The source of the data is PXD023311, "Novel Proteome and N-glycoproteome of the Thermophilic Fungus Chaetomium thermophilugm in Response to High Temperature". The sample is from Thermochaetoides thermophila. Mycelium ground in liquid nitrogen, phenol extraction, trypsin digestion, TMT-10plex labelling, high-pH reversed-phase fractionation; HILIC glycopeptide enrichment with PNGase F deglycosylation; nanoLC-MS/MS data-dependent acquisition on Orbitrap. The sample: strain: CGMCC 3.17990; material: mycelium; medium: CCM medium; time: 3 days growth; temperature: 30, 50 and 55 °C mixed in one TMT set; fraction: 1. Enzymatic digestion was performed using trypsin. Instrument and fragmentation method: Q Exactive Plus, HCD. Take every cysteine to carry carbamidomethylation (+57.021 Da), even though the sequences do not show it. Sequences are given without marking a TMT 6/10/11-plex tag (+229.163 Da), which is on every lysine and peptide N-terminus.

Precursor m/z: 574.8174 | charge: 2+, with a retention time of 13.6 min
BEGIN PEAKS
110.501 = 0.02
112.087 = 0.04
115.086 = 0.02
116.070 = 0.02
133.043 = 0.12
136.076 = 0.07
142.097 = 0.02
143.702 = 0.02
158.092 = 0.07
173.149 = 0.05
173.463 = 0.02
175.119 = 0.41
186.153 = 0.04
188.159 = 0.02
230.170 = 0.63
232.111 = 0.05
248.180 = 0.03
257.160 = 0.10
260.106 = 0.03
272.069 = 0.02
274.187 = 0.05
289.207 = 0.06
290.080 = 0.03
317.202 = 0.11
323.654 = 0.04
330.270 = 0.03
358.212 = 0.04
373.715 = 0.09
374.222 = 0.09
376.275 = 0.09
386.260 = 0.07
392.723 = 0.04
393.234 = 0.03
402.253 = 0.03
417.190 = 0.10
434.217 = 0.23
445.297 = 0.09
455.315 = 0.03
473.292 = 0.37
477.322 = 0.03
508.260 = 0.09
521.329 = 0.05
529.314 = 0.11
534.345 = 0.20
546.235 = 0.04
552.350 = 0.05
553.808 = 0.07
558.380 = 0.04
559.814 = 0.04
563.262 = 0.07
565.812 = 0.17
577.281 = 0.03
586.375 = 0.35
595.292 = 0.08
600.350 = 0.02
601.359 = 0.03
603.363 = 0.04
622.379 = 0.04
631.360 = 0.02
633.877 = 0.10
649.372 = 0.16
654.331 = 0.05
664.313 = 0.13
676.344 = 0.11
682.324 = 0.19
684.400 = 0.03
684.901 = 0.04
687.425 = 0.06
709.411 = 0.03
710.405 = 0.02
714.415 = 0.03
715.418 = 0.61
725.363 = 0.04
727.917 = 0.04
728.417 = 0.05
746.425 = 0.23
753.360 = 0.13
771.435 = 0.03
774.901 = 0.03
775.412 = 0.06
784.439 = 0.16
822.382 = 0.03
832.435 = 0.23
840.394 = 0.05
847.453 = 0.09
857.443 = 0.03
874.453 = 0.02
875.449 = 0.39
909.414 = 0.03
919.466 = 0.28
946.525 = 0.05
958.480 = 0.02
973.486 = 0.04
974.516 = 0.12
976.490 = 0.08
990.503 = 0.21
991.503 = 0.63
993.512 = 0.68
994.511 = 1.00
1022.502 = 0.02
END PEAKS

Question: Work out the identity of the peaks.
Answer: {"175.119": "y1", "274.187": "y2", "434.217": "y3", "563.262": "y4", "676.344": "y5", "775.412": "y6", "832.435": "y7", "317.202": "b1", "374.222": "b2", "473.292": "b3", "586.375": "b4", "715.418": "b5", "875.449": "b6", "974.516": "b7", "158.092": "y1-17", "257.160": "y2-17", "417.190": "y3-17", "546.235": "y4-17", "857.443": "b6-18", "289.207": "a1", "445.297": "a3", "558.380": "a4", "687.425": "a5", "847.453": "a6", "946.525": "a7", "565.812": "precursor-18^2", "112.087": "imm R-17", "133.043": "imm C(cam)", "230.170": "intact tag"}

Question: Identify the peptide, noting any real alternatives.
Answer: SGVIECVR - almost certain, 99%

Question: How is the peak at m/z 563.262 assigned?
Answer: m/z 563.262 represents y4, namely the last 4 residues (ECVR), charge 1+.

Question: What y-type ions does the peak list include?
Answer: y1, y2, y3, y4, y5, y6 and y7.

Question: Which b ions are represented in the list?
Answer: b1, b2, b3, b4, b5, b6 and b7.